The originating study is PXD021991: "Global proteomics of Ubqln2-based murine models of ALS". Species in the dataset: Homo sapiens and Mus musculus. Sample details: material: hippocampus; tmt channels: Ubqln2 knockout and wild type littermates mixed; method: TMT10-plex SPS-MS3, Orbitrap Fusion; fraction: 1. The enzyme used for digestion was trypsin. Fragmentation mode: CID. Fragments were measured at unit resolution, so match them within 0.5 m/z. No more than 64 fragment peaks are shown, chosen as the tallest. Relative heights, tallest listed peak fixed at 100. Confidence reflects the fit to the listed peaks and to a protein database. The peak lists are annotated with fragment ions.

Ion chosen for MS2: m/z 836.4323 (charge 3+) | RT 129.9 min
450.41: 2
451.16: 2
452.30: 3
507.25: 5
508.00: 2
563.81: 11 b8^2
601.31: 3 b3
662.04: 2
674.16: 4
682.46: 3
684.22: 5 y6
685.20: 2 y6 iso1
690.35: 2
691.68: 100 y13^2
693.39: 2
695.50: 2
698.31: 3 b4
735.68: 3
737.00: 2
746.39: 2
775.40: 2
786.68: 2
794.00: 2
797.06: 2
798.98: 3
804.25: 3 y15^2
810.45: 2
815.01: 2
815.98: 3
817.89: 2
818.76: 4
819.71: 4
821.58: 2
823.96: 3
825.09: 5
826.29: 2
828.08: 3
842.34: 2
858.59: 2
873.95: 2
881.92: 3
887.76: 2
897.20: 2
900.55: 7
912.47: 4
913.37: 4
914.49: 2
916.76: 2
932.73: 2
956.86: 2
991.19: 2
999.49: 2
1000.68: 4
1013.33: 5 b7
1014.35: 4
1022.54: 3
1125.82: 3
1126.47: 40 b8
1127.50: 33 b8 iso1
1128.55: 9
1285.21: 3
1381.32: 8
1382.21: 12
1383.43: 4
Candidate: [TMT6plex]-EELPSDLLPPTSSPMPSPMPR
Posterior probability: 0.90
PTMs: a TMT 6/10/11-plex tag on the N-terminus | Molecular formula: C107[13C]4H180N25[15N]O35S2 | Mass error: +4.0 ppm | Cleavages seen: 6 of 20 | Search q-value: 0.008